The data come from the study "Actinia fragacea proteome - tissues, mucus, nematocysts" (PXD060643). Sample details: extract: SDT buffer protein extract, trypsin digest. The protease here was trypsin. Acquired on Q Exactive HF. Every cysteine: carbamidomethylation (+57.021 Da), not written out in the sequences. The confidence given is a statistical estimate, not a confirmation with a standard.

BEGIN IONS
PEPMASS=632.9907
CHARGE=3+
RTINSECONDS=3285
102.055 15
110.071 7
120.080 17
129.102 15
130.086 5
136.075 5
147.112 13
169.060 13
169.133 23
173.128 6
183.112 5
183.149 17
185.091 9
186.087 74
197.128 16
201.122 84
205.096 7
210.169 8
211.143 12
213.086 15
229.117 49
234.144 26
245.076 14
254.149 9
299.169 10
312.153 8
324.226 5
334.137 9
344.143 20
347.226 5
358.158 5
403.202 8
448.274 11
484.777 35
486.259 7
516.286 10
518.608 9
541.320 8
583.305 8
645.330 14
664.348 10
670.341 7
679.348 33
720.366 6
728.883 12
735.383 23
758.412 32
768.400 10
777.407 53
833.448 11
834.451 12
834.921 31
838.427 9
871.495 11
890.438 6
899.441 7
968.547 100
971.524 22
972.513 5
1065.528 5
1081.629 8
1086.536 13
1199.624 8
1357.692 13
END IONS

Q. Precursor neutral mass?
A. 1895.950 Da, the result of (m/z minus 1.00728) times 3.

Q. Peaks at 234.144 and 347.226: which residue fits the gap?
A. The gap is 113.082, which matches leucine or isoleucine (L/I), residue mass 113.084.

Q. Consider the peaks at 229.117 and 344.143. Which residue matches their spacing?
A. Difference 115.026, in line with aspartate (D) (residue mass 115.027).

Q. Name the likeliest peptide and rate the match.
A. {"VEDPVGTIDHVASETLSK": "99%"}

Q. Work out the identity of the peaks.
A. 102.055 [imm E], 110.071 [imm H], 129.102 [y1-18], 130.086 [y1-17], 147.112 [y1], 169.133 [internal PV-28], 185.091 [internal DP-28], 197.128 [internal PV], 201.122 [a2], 213.086 [internal DP], 229.117 [b2], 234.144 [y2], 245.076 [internal ED], 254.149 [internal PVG], 312.153 [internal DPV], 344.143 [b3], 347.226 [y3], 448.274 [y4], 486.259 [y9^2], 518.608 [y15^3], 583.305 [internal PVGTID], 664.348 [y6], 670.341 [y13-18^2], 679.348 [y13^2], 720.366 [y14-17^2], 728.883 [y14^2], 735.383 [y7], 768.400 [y15-18^2], 777.407 [y15^2], 834.451 [y8], 834.921 [y16^2], 890.438 [y17-18^2], 899.441 [y17^2], 1086.536 [y10], 1199.624 [y11], 1357.692 [y13]